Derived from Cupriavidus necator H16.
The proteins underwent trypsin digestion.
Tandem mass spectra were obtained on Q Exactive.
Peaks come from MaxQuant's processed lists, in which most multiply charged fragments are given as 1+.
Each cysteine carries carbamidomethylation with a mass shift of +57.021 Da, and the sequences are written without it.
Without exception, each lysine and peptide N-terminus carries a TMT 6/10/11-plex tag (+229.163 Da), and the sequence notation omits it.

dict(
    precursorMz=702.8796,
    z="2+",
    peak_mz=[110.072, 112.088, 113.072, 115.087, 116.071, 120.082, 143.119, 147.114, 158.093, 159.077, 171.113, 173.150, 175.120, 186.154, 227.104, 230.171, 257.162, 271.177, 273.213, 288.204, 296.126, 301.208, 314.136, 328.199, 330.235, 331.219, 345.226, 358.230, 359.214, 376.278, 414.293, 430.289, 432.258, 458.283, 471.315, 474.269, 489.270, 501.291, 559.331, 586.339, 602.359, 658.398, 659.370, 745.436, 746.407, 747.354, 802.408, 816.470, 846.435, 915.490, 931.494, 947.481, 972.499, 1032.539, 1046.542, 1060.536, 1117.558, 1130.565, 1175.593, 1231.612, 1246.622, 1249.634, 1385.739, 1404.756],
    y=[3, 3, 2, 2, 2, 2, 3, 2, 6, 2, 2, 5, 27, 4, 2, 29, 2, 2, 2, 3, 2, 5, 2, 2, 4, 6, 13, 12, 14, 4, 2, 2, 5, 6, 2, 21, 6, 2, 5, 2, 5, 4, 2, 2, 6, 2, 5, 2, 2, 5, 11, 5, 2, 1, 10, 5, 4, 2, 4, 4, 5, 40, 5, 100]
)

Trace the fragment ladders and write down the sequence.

The precursor is at m/z 702.8796, its charge is 2+, and its neutral mass is 1403.745 Da.

y series read C-terminus first; origin at water plus a proton (19.018):
y1 175.120: +156.102 = R
y2 288.204: +113.084 = L/I
y3 345.226: +57.022 = G
y4 474.269: +129.043 = E
y? 846.435: +372.166 = perhaps W + W
y? 947.481: +101.046 = T
y? 1046.542: +99.061 = V
Step from the last y ion to MH+: 358.21 = E with the terminal +229.16

b-ion series, N-terminus onward, starting at 1.007 (a proton):
b1 359.214: +358.207 = E with the terminal +229.16
b2 458.283: +99.069 = V
b3 559.331: +101.048 = T
b4 658.398: +99.067 = V
b5 745.436: +87.038 = S
b6 816.470: +71.034 = A
b7 931.494: +115.024 = D
b8 1060.536: +129.042 = E
b9 1117.558: +57.022 = G
MH+ minus water minus the last b ion: 269.18 = a gap (could be L/I + R, in either order)

Peptide match EVTVSADEGIR; calc. mass 1403.746 Da. The steps do not tell L from I, so the letters chosen there are not shown by the ladders.

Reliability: 99%
Matched peaks: imm R-NH3 (112.088), y1-NH3 (158.093), y1 (175.120), tag ion (230.171), y2-NH3 (271.177), y2 (288.204), y3-NH3 (328.199), a1 (331.219), y3 (345.226), b1 (359.214), a2 (430.289), b2 (458.283), y4 (474.269), b3 (559.331), b4 (658.398), b5 (745.436), b6 (816.470), y8 (846.435), b7 (931.494), y9 (947.481), a8 (1032.539), y10 (1046.542), b8 (1060.536), b9 (1117.558), parent (1404.756)